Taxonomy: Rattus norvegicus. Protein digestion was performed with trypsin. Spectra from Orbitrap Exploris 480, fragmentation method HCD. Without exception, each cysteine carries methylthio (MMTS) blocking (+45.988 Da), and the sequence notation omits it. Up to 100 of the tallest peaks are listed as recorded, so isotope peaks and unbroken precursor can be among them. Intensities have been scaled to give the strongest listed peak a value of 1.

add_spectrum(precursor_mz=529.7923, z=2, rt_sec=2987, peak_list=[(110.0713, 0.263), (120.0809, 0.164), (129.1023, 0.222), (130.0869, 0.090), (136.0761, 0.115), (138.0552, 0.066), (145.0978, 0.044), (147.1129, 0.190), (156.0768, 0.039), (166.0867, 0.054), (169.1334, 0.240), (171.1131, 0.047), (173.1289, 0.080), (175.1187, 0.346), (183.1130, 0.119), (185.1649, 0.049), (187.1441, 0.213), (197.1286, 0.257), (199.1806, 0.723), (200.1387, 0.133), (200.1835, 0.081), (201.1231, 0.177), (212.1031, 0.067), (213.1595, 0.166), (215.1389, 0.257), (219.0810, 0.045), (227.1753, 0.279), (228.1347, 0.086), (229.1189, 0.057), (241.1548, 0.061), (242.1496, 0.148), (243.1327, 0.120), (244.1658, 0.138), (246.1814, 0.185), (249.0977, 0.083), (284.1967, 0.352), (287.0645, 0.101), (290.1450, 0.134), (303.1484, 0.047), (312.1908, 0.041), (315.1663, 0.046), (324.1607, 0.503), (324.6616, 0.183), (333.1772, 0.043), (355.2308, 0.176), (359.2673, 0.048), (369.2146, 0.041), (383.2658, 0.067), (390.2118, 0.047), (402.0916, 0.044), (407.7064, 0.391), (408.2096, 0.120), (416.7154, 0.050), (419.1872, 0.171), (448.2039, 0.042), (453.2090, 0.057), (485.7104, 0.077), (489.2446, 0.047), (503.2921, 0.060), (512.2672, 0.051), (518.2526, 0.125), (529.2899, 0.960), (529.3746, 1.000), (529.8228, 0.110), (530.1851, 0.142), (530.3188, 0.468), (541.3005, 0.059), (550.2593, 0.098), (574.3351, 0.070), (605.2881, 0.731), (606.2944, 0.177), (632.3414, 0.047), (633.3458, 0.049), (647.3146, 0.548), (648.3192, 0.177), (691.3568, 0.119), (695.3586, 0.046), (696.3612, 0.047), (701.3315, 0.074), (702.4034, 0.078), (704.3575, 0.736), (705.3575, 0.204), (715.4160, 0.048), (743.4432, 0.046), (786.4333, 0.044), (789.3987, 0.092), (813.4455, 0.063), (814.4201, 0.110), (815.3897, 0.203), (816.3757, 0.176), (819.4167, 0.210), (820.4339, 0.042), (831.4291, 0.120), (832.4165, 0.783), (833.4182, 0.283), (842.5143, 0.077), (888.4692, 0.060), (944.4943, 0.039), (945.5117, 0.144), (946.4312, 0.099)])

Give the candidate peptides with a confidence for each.
1. LLQVSVEDR (confidence 0.90)

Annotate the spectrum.
175.1187: y1, 199.1806: a2, 200.1835: a2 isotope, 227.1753: b2, 290.1450: y2, 303.1484: y5 2+, 315.1663: QVS internal, 355.2308: b3, 407.7064: y7-H2O 2+, 408.2096: y7-H2O 2+ isotope, 416.7154: y7 2+, 419.1872: y3, 518.2526: y4, 605.2881: y5, 606.2944: y5 isotope, 704.3575: y6, 705.3575: y6 isotope, 815.3897: y7-NH3, 832.4165: y7, 833.4182: y7 isotope

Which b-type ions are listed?
b2 and b3.